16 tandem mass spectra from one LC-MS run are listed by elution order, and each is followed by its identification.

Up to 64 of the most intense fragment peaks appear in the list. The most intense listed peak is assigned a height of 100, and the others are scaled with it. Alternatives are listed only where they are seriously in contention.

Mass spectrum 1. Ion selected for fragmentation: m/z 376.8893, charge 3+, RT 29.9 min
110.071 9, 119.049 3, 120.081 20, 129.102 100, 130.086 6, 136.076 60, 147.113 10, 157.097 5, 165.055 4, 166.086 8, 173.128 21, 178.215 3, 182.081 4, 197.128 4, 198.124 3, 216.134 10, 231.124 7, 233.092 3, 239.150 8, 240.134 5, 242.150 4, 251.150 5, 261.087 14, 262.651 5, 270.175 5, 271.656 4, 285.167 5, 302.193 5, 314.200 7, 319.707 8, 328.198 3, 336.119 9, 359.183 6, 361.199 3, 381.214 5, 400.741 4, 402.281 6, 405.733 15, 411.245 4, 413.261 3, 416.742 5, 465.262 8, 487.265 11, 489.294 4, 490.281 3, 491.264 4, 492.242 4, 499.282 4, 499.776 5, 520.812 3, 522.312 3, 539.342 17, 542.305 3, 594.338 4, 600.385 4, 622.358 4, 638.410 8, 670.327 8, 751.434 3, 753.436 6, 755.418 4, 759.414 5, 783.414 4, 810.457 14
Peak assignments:
110.071  imm(H)
120.081  imm(F)
166.086  y1
242.150  b2
381.214  y3
489.294  b4-H2O
490.281  b4-NH3
491.264  y4-H2O
492.242  y4-NH3
499.282  y8-H2O^2+
499.776  y8-NH3^2+
622.358  y5
759.414  y6
Match: IQKHLQSKF
Certainty: very likely, 90%

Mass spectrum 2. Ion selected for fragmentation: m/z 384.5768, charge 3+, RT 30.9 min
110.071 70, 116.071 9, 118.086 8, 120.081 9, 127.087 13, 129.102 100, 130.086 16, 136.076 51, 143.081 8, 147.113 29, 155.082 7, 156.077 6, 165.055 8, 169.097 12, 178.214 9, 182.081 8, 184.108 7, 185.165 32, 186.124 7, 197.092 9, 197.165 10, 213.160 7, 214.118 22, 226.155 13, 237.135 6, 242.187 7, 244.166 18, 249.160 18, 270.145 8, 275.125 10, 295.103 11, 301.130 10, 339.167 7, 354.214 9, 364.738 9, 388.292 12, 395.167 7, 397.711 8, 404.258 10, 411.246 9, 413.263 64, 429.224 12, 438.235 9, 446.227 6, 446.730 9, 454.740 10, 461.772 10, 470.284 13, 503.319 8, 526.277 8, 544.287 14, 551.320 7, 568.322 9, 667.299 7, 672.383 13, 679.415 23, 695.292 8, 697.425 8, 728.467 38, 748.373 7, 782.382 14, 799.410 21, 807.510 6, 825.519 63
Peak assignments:
129.102  y1-H2O
130.086  y1-NH3
147.113  y1
185.165  a2
213.160  b2
364.738  y6^2+
388.292  y3
404.258  y7-H2O^2+
413.263  y7^2+
438.235  int PPKD
461.772  y8-NH3^2+
470.284  y8^2+
503.319  y4
551.320  int PPKDL
679.415  int PPKDLK
728.467  y6
807.510  y7-H2O
825.519  y7
Match: IVNPPKDLKK
Certainty: near certain, 99%

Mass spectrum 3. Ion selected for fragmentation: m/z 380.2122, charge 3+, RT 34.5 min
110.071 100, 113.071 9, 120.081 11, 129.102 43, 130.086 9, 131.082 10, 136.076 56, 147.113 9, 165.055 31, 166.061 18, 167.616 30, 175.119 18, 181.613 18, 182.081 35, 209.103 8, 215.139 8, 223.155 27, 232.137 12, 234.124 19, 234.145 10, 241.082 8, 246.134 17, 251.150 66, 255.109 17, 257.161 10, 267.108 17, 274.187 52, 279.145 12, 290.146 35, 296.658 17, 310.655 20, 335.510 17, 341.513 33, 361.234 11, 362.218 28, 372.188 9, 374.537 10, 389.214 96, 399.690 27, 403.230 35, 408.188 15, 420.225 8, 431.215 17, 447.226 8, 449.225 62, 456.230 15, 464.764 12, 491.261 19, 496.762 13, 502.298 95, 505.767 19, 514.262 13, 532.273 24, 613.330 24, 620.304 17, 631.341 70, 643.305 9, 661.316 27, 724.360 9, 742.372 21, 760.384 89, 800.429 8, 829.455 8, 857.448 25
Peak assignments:
110.071  imm(H)
181.613  b3-NH3^2+
223.155  int LH-CO
246.134  b4-NH3^2+
251.150  int LH
257.161  y2-NH3
267.108  int HE
274.187  y2
310.655  b5-NH3^2+
361.234  b3-H2O
362.218  b3-NH3
372.188  y3-NH3
374.537  precursor-NH3^3+
389.214  y3
449.225  y7^2+
491.261  b4-NH3
496.762  y8-H2O^2+
502.298  y4
505.767  y8^2+
514.262  int EIDR
613.330  y5-H2O
620.304  b5-NH3
631.341  y5
742.372  y6-H2O
760.384  y6
Match: KLHEEIDRV
Certainty: near certain, 99%

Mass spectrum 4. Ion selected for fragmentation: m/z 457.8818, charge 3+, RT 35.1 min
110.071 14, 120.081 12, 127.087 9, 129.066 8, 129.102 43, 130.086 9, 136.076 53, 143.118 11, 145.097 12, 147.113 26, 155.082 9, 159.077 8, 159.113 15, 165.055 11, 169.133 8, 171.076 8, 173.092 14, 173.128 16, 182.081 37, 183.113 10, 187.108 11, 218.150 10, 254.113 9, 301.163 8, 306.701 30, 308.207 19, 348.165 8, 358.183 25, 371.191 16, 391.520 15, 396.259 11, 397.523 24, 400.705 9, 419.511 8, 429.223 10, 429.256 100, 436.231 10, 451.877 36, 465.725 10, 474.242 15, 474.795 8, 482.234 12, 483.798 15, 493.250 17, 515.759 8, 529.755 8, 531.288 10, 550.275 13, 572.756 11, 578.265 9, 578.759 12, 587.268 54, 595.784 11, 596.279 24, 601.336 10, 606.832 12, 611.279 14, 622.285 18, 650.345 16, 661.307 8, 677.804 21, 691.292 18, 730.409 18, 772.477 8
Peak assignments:
136.076  imm(Y)
182.081  y1
451.877  precursor-H2O^3+
465.725  b7-NH3^2+
474.242  b7^2+
482.234  b4-NH3
529.755  b8-NH3^2+
572.756  y8^2+
587.268  b9-NH3^2+
595.784  b9^2+
611.279  b5-NH3
622.285  y9^2+
Match: QVRDEYRQDY
Certainty: very likely, 90%

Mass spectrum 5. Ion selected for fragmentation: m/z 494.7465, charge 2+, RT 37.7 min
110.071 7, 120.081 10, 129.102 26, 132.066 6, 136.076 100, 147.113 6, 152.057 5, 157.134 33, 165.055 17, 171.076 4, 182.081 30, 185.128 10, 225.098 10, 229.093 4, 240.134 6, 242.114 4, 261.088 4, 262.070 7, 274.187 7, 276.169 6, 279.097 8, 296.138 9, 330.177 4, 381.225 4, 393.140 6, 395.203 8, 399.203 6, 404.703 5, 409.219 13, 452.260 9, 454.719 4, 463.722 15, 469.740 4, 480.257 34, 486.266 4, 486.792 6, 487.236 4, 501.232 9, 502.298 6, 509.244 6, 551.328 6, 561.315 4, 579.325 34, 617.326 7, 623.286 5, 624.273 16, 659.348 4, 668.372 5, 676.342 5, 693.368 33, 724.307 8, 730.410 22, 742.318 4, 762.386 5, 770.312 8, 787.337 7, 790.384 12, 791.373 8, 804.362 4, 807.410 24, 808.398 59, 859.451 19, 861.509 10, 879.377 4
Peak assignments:
110.071  imm(H)
136.076  imm(Y)
157.134  a2
182.081  y1
185.128  b2
225.098  int SH
229.093  int NN
279.097  y2-NH3
381.225  a4
393.140  y3-NH3
395.203  b8-H2O^2+
409.219  b4
452.260  a5
480.257  b5
551.328  a6
561.315  b6-H2O
579.325  b6
676.342  b7-NH3
693.368  b7
787.337  y7-NH3
790.384  b8-NH3
804.362  y7
807.410  b8
Match: ALSHAVNNY
Certainty: near certain, 99%

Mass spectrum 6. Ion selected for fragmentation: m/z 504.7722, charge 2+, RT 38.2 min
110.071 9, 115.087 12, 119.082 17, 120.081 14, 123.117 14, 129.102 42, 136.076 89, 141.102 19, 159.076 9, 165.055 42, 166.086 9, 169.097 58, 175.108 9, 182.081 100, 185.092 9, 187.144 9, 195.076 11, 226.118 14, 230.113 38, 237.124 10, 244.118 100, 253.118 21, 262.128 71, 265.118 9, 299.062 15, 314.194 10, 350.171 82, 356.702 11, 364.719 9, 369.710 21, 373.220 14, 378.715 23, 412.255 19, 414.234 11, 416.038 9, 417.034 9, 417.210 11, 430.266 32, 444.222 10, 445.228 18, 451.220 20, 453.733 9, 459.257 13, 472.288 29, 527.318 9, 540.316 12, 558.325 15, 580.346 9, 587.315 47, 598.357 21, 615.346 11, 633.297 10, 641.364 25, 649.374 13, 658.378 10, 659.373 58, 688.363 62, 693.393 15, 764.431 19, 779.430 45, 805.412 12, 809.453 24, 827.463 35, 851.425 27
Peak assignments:
136.076  imm(Y)
182.081  y1
230.113  b2
253.118  y2
350.171  y3
369.710  b7-H2O^2+
378.715  b7^2+
414.234  b8^2+
430.266  int KTVT
451.220  y4
459.257  b4
540.316  b5-H2O
558.325  b5
641.364  b6-H2O
659.373  b6
779.430  y7
809.453  b8-H2O
827.463  b8
Match: TQKTVTPAY
Certainty: near certain, 99%

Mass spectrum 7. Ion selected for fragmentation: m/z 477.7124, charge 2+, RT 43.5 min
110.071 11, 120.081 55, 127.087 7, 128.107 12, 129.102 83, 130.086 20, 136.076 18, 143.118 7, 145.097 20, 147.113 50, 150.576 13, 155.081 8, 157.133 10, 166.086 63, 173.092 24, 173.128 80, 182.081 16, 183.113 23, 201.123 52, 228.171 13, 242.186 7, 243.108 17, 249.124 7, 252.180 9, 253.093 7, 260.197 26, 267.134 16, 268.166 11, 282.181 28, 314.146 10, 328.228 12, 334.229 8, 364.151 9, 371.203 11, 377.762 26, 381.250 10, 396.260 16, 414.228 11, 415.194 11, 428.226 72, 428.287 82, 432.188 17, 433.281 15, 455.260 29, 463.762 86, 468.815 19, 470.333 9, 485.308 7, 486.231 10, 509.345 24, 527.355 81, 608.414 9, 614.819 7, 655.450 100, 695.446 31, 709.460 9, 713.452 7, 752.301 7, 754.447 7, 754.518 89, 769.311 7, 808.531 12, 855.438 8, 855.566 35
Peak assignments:
120.081  imm(F)
145.097  a2
155.081  b2-H2O
166.086  y1
173.092  b2
249.124  y2-H2O
267.134  y2
364.151  y3-H2O
415.194  b4
486.231  b5
Match: TANQASDTF
Certainty: very likely, 90%
Likely co-fragmented peptide: VTVKGPILK, charge 2, m/z 477.82; its peaks: y1 147.113, b2 201.123, y2 260.197, b4 428.287, y4 470.333, b5 485.308, y5 527.355, y6 655.450, b7 695.446, y7 754.518, b8 808.531, y8 855.566

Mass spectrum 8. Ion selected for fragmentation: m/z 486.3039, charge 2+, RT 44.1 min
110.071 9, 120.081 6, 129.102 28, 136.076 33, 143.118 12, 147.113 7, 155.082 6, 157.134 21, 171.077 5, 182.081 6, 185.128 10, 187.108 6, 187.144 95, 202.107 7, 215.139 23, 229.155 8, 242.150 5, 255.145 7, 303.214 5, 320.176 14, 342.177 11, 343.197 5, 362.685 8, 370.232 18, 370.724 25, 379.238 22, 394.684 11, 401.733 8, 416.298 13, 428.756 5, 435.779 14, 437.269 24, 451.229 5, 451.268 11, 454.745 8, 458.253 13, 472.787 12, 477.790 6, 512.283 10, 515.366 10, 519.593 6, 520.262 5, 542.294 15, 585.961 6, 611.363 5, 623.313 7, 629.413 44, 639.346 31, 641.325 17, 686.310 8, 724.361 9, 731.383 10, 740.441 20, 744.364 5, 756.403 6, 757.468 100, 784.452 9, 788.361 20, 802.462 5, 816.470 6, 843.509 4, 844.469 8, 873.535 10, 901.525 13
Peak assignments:
129.102  y1-H2O
147.113  y1
187.144  a2
215.139  b2
242.150  int LQ
303.214  y2
342.177  int QNV
343.197  b3
370.724  y6-NH3^2+
379.238  y6^2+
416.298  y3
435.779  y7^2+
477.790  precursor-NH3^2+
515.366  y4
629.413  y5
740.441  y6-NH3
757.468  y6
Match: TLQNVLRK
Certainty: near certain, 99%

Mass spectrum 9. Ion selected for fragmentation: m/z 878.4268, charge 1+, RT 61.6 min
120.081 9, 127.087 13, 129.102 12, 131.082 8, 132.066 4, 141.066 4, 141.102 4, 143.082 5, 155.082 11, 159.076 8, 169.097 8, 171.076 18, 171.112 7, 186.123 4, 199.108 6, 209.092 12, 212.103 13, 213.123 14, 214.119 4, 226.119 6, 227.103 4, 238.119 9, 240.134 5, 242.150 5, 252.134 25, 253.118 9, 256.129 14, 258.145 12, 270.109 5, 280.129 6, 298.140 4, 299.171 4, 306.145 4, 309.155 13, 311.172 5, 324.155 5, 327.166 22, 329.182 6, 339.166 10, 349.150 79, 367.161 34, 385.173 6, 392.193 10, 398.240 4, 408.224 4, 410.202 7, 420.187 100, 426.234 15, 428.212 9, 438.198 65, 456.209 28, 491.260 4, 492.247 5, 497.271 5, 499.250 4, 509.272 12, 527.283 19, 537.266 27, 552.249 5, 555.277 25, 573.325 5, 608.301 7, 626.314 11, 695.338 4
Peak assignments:
120.081  imm(F)
199.108  a2
227.103  b2
238.119  int PAS-H2O
240.134  int SAV-H2O
242.150  int AVA
253.118  y2
256.129  int PAS
258.145  int SAV
298.140  b3
306.145  y3-H2O
324.155  y3
327.166  int PASA
329.182  int ASAV
367.161  b4-H2O
385.173  b4
426.234  int PASAV
428.212  a5
438.198  b5-H2O
456.209  b5
497.271  int PASAVA
527.283  a6
537.266  b6-H2O
555.277  b6
608.301  b7-H2O
626.314  b7
695.338  b8-H2O
Match: EPASAVASF
Certainty: near certain, 99%

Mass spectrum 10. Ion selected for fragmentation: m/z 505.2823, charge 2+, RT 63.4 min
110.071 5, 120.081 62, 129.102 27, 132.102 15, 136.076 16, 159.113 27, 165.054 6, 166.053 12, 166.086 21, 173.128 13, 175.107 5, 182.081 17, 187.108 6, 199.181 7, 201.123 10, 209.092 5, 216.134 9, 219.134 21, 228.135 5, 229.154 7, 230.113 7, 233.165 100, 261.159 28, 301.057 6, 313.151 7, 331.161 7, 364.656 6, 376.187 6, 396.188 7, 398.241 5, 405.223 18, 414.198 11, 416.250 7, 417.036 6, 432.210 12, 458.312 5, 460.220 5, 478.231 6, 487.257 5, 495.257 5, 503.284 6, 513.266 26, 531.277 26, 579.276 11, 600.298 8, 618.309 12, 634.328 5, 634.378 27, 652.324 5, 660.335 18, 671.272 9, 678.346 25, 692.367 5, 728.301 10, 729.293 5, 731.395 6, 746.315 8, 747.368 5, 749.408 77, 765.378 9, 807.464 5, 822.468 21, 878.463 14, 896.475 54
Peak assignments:
120.081  imm(F)
132.102  y1
159.113  int VS-CO
187.108  int VS
201.123  y2-H2O
216.134  int SK
219.134  y2
233.165  a2
261.159  b2
313.151  int DSK-H2O
331.161  int DSK
376.187  b3
416.250  int SKTV
432.210  int DSKT
478.231  int FDSK
634.378  y6
692.367  b6
731.395  y7-H2O
749.408  y7
878.463  b8
896.475  y8
Match: IFDSKTVSI
Certainty: near certain, 99%

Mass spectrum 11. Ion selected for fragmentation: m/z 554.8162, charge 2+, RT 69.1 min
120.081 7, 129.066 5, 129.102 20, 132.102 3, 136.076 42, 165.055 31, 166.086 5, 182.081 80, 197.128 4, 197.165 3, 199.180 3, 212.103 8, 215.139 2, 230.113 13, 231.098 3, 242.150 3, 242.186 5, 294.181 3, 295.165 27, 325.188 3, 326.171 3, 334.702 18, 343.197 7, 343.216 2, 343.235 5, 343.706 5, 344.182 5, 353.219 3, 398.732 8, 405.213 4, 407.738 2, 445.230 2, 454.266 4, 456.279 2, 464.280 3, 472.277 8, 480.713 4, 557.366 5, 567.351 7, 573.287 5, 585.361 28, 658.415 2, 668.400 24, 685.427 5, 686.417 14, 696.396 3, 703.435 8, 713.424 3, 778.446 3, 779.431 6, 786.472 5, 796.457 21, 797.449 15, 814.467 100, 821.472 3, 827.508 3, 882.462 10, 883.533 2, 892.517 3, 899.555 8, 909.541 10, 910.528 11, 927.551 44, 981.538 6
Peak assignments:
136.076  imm(Y)
182.081  y1
197.128  int LT-H2O
212.103  int TQ-H2O
215.139  int LT
230.113  int TQ
231.098  int TE
242.150  int QL
242.186  b2
295.165  y2
325.188  int LTQ-H2O
326.171  int LTE-H2O
334.702  b6-H2O^2+
343.197  int LTQ
343.235  b3
343.706  b6^2+
344.182  int LTE
398.732  b7-H2O^2+
405.213  y3-H2O
407.738  b7^2+
445.230  int TELT
454.266  b4-H2O
456.279  int LTQL
464.280  b8^2+
472.277  b4
557.366  a5
567.351  b5-H2O
585.361  b5
668.400  b6-H2O
786.472  a7
796.457  b7-H2O
814.467  b7
899.555  a8
909.541  b8-H2O
910.528  b8-NH3
927.551  b8
Match: KLTELTQLY
Certainty: near certain, 99%

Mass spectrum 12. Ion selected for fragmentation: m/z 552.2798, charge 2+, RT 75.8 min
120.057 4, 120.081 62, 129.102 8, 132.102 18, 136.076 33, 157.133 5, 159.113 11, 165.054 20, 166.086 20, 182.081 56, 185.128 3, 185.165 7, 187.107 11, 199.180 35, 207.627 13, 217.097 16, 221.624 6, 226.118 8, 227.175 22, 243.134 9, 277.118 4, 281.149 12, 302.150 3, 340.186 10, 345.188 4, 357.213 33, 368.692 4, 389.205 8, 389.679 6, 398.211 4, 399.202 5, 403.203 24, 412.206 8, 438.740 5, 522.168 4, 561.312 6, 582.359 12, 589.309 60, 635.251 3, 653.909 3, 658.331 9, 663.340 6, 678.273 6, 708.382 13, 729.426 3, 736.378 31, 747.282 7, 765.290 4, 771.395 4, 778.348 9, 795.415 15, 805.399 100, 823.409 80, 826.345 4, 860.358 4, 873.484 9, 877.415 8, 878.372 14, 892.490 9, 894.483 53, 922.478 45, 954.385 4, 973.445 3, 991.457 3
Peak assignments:
120.081  imm(F)
136.076  imm(Y)
159.113  int SV-CO
182.081  y1
187.107  int SV
221.624  b4^2+
281.149  y2
345.188  b3
368.692  b6^2+
403.203  b7-H2O^2+
412.206  b7^2+
561.312  a5
589.309  b5
708.382  a6
736.378  b6
795.415  a7
805.399  b7-H2O
823.409  b7
894.483  a8
922.478  b8
Match: RTSPFFSVY
Certainty: near certain, 99%

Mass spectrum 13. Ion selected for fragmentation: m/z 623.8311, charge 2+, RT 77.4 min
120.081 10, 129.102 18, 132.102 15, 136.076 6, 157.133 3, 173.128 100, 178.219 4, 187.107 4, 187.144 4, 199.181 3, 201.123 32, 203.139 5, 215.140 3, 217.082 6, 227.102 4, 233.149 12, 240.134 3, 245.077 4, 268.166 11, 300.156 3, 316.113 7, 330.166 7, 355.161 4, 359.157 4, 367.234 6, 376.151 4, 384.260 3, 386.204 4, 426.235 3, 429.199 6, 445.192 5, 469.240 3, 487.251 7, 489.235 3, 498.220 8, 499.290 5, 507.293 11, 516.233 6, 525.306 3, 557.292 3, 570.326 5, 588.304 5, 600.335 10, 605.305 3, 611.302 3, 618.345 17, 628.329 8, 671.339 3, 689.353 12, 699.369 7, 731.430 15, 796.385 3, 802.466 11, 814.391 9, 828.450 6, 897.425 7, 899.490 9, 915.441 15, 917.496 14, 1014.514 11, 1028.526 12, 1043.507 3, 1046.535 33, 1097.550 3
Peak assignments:
132.102  y1
173.128  a2
201.123  b2
215.140  y2-H2O
217.082  int DT
233.149  y2
245.077  int ED
300.156  int DAL
316.113  int EDA
330.166  b3
359.157  int AADT
384.260  int ALKA
386.204  int KAAD
429.199  int IEDA
445.192  b4
498.220  b5-H2O
516.233  b5
600.335  y6-H2O
611.302  b6-H2O
618.345  y6
731.430  y7
802.466  y8
828.450  b8
899.490  b9
917.496  y9
1014.514  b10
1028.526  y10-H2O
1046.535  y10
1097.550  b11-H2O
Match: SIEDALKAADTI
Certainty: near certain, 99%
Likely co-fragmented peptide: LPYDVTPEQAL, charge 2, m/z 623.32; its peaks: y2 203.139, b4 489.235, y5 557.292, b5 588.304, b6 689.353, b8 915.441, b9 1043.507

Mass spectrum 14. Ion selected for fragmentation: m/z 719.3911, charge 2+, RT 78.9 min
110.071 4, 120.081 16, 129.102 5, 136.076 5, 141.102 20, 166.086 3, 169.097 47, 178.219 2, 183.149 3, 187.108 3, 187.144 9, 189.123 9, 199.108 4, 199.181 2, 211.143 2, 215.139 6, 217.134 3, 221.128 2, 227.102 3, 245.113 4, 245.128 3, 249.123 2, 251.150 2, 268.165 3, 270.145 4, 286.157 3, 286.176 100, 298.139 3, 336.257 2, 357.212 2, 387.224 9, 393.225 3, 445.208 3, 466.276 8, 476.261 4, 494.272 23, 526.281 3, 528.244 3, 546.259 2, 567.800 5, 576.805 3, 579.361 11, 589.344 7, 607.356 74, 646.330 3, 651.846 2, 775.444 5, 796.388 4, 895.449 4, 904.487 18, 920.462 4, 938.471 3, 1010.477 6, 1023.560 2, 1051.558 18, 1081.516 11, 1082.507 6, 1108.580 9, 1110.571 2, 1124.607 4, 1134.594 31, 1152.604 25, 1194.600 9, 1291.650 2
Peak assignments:
110.071  imm(H)
120.081  imm(F)
141.102  int PA-CO
169.097  int PA
183.149  int LP-CO
187.144  a2
189.123  y2
199.108  int TP
211.143  int LP
215.139  b2
221.128  int FT-CO
249.123  int FT
251.150  int HL
268.165  b3-H2O
270.145  int TPA
286.176  b3
298.139  int PAE
357.212  b4
387.224  y4
393.225  int LAAH
445.208  int PAEF
466.276  a5
476.261  b5-H2O
494.272  b5
526.281  b10^2+
546.259  int PAEFT
567.800  b11-H2O^2+
576.805  b11^2+
579.361  a6
589.344  b6-H2O
607.356  b6
651.846  b13-H2O^2+
775.444  b8
904.487  b9
1023.560  a10
1051.558  b10
1124.607  a11
1134.594  b11-H2O
1152.604  b11
Match: TLAAHLPAEFTPAV
Certainty: near certain, 99%

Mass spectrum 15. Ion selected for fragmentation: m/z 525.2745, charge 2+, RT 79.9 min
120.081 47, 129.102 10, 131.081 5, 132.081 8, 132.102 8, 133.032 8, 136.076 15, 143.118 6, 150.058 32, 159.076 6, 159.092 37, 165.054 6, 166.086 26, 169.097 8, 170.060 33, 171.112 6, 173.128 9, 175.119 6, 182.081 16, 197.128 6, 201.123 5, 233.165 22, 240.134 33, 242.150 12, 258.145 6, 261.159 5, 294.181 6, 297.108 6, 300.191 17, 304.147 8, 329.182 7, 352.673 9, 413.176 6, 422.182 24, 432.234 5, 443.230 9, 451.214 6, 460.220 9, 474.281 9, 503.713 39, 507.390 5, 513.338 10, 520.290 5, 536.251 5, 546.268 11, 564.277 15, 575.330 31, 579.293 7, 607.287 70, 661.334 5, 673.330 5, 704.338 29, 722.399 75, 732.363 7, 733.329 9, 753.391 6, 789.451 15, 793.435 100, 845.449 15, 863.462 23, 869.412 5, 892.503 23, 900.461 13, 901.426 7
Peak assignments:
132.102  y1
159.092  imm(W)
300.191  y3
432.234  y8^2+
520.290  y5-H2O
845.449  y8-H2O
863.462  y8
Match: WPDLHTPAL
Certainty: very likely, 90%

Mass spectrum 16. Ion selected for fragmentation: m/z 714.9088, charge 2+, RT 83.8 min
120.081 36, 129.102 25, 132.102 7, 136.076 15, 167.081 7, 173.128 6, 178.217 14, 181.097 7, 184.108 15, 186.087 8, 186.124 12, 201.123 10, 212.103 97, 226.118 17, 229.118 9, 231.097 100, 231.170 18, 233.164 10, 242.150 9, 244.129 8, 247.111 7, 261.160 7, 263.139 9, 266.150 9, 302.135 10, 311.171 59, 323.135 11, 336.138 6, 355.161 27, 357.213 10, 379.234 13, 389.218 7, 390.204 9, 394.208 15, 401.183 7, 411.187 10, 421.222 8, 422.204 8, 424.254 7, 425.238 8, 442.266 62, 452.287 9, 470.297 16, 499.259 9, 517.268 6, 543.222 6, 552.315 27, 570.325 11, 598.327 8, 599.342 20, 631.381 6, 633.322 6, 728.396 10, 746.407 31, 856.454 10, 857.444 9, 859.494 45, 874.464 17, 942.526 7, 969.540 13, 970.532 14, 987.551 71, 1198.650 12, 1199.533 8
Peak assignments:
120.081  imm(F)
132.102  y1
201.123  a2
229.118  b2
231.170  y2
311.171  int PNV
357.213  b3
389.218  int FIQ
390.204  int LEF
424.254  y4-H2O
425.238  y4-NH3
442.266  y4
452.287  b4-H2O
470.297  b4
570.325  y5
599.342  b5
728.396  b6-H2O
746.407  b6
859.494  b7
969.540  b8-H2O
970.532  b8-NH3
987.551  b8
1198.650  b10
Match: IDKLEFIQPNVI
Certainty: near certain, 99%

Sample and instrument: The sample analysed here came from Homo sapiens. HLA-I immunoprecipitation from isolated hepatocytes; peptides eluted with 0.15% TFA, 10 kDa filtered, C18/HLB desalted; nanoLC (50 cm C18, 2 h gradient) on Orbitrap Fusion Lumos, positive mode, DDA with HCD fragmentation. Experimental condition: extract: HLA-I bound peptides (immunoprecipitation). The peptides were not produced by a protease digestion step. MS instrument: Orbitrap Fusion Lumos | fragmentation: HCD.